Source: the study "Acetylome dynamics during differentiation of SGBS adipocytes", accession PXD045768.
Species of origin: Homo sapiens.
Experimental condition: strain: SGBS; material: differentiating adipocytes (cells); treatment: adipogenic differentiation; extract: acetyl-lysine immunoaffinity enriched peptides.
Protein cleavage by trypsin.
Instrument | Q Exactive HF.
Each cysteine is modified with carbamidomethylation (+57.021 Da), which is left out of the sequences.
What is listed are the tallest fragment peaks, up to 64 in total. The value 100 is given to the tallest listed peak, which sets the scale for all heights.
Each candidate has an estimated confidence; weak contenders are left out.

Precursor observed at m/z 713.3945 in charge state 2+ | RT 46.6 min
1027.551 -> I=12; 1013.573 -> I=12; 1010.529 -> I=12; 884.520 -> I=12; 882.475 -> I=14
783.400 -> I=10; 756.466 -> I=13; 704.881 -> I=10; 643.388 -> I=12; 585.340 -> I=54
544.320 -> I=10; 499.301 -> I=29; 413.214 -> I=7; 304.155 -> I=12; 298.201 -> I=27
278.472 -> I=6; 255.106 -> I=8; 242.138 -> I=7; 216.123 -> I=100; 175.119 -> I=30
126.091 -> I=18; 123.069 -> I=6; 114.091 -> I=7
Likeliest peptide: [Acetyl]-VDREQLVQK[Acetyl]AR - high, 99%
Calculated mass: 1424.7736 Da
Precursor mass error: +0.6 ppm
Cleavages seen: 7 of 10
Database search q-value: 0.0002
From protein: 14-3-3 protein gamma (YWHAG, P61981)
Species: Homo sapiens
Peak identities: y1 (175.12), y4 (544.32), y5 (643.39), y6 (756.47), y8 (1013.57), y9++ (585.34), b3 (413.21), b6 (783.40), b7 (882.48), b8 (1010.53), a1 (114.09), p-NH3++ (704.88), imm(K(ac)-NH3) (126.09)